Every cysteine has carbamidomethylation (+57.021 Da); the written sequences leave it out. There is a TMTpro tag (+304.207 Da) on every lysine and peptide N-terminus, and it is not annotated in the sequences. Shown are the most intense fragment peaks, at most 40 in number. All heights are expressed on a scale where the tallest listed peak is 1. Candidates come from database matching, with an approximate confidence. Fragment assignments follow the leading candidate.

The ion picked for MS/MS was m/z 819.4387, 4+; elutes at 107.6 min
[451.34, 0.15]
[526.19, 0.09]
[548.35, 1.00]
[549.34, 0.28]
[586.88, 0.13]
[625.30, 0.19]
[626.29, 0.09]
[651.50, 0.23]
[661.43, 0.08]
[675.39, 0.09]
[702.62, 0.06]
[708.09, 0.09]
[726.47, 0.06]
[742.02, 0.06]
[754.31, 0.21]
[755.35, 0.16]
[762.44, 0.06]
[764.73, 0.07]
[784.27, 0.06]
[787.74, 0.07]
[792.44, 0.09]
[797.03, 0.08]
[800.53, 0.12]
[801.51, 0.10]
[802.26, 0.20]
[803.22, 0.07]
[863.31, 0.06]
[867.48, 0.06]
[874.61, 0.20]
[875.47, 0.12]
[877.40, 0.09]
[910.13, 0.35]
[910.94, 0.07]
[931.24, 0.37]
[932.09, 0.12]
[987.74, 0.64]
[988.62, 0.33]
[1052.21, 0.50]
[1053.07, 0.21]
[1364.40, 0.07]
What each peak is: [(451.34, "y(1)"), (548.35, "y(2)"), (549.34, "y(2) 13C"), (586.88, "y(8)^2+"), (651.50, "y(9)^2+"), (675.39, "b(4)"), (708.09, "y(10)^2+"), (754.31, "b(5)-H2O"), (762.44, "y(4)"), (764.73, "y(11)^2+"), (874.61, "b(13)^2+"), (877.40, "y(5)"), (931.24, "b(14)^2+"), (987.74, "b(15)^2+"), (1052.21, "b(16)^2+"), (1364.40, "b(22)^2+")]
Ranking:
  SSPVPEMLEESQELLEPVVDDVPK	90%
Elemental formula: C132[13C]14H238N28[15N]4O49S
Precursor error: +2.1 ppm
Matched intensity: 59%
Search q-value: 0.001
Protein: DENN domain-containing protein 4C (DENND4C, Q5VZ89)
Residues: 1125-1148
Precursor neutral mass: 3273.726 Da
Residues whose order the peaks leave open: S1-V4, P5-E13, P17-V19, D21-V22

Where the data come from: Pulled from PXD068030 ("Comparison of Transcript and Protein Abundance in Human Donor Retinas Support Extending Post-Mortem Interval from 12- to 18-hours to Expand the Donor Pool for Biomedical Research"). Source organism: Homo sapiens. Sample conditions: material: retina (macular punch inferior to fovea); mixed in multiplex: post-mortem interval 12 h and 18 h, 7 donors; fraction: high pH fraction 21% acetonitrile. Proteins were digested with trypsin. Setup: Orbitrap Eclipse, CID. The fragment scans are low resolution (about ±0.5 m/z).